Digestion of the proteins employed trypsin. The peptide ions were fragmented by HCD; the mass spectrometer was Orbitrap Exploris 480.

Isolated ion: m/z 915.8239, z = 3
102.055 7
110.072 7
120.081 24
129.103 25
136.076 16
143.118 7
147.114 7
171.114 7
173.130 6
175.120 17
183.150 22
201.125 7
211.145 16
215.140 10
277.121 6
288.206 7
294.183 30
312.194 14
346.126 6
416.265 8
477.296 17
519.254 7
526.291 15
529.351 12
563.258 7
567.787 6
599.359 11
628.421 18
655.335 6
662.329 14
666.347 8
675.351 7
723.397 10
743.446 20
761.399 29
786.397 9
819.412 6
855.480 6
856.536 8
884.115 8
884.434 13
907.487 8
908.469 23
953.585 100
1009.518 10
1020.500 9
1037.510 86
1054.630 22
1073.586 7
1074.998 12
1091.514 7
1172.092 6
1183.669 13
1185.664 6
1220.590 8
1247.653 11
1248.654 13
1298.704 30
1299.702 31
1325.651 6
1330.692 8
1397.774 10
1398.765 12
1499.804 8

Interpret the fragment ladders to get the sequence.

Precursor m/z = 915.8239, charge = 3+, neutral mass = 2744.450 Da.

Start at 19.018 (water plus a proton) and follow the y series from the C-terminus:
y1 175.120: +156.102 = R
y2 288.206: +113.086 = L/I
y3 416.265: +128.059 = Q
y4 529.351: +113.086 = L/I
y5 628.421: +99.070 = V
y6 743.446: +115.025 = D
y7 856.536: +113.090 = L/I
y8 953.585: +97.049 = P
y9 1054.630: +101.045 = T
y10 1183.669: +129.039 = E
y11 1298.704: +115.035 = D
y12 1397.774: +99.070 = V
Remainder from the last y ion to MH+: 1347.68 = residues left unassigned

b ladder (N-terminus first), start = proton (1.007):
b ion 563.258: +562.251 = residues left unassigned
b ion 662.329: +99.071 = V
b ion 761.399: +99.070 = V
b ion 908.469: +147.070 = F
b ion 1037.510: +129.041 = E
b ion 1247.653: +210.143 = a mass that would fit L/I + P

Between the cleavages of b 1247.653 and y 1397.774, by the precursor mass: 101.04 = T

These steps get as far as [562.251 Da]VVFE[210.143 Da]TVDETPLDVLQLR, leaving the gaps open. Any L could be I.

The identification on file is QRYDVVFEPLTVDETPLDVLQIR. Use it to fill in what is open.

562.251: QRYD, 562.250 by calculation
210.143: PL, 210.137 by calculation
Its calculated mass is 2744.438 Da, and the precursor gives 2744.450.

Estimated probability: 98%
Fragment annotation: 175.120 = y1 +R | 288.206 = y2 +I | 416.265 = y3 +Q | 529.351 = y4 +L | 628.421 = y5 +V | 743.446 = y6 +D | 856.536 = y7 +L | 953.585 = y8 +P | 477.296 = y8(2+) | 1054.630 = y9 +T | 1183.669 = y10 +E | 1298.704 = y11 +D | 1397.774 = y12 +V | 563.258 = b4 | 662.329 = b5 +V | 761.399 = b6 +V | 908.469 = b7 +F | 1037.510 = b8 +E | 519.254 = b8(2+) | 567.787 = b9(2+) +P | 1247.653 = b10 +L | 1330.692 = b11-H2O | 666.347 = b11-NH3(2+) | 1009.518 = a8 | 173.130 = int(TV-CO) | 183.150 = int(PL-CO) | 201.125 = int(TV) | 211.145 = int(PL) | 215.140 = int(LT) | 277.121 = int(FE) | 294.183 = int(PLT-H2O) | 312.194 = int(PLT) | 346.126 = int(DET) | 526.291 = int(PLTVD) | 655.335 = int(PLTVDE) | 102.055 = E immonium | 120.081 = F immonium | 136.076 = Y immonium | 1248.654 = b10+i | 1299.702 = y11+i